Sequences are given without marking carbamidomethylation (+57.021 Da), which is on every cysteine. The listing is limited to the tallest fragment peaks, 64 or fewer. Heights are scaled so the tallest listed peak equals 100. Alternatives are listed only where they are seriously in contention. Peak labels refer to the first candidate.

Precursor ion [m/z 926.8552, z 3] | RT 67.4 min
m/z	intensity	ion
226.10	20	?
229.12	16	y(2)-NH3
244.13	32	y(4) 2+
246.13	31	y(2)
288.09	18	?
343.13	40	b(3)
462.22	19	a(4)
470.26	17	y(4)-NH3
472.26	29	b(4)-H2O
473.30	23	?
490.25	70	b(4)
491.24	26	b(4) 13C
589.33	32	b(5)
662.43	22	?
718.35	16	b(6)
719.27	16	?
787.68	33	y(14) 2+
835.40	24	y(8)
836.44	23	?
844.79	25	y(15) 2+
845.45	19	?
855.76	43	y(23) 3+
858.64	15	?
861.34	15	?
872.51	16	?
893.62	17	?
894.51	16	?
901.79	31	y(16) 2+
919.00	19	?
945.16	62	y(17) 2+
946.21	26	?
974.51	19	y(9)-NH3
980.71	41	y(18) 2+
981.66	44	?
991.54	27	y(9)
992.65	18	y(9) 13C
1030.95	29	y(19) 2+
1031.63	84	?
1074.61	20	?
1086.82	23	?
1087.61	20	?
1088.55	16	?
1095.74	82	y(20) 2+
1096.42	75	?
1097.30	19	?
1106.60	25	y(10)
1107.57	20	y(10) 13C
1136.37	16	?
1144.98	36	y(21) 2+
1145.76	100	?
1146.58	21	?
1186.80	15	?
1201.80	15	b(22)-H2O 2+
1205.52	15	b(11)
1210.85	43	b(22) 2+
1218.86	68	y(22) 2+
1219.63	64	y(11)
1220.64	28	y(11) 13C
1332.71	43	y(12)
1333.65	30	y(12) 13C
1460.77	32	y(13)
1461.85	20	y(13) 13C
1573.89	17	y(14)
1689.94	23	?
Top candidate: VDKFVETASIDIQIIDRPGPPQIVK, probability 0.99
Mods: none; Formula: C126H208N32O38; Monoisotopic mass: 2777.5327 Da; Error: +4.0 ppm; Matched intensity: 62%; Bonds covered: 19 of 24; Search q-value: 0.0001; Protein: Myosin-binding protein C, slow-type (MYBPC1, Q00872); Protein positions: 915-939; Taxon: Homo sapiens; Residues the ladder does not order: V1-D2, P18-P21, V24-K25

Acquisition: Species sampled: Homo sapiens. Conditions of this sample: material: skeletal muscle biopsy; clinical group: healthy (no neuromuscular disorder); extract: whole tissue protein lysate, tryptic digest. The proteins had been digested by trypsin. Acquired on Orbitrap Fusion Lumos with HCD. MS2 resolution: low (0.5 m/z tolerance).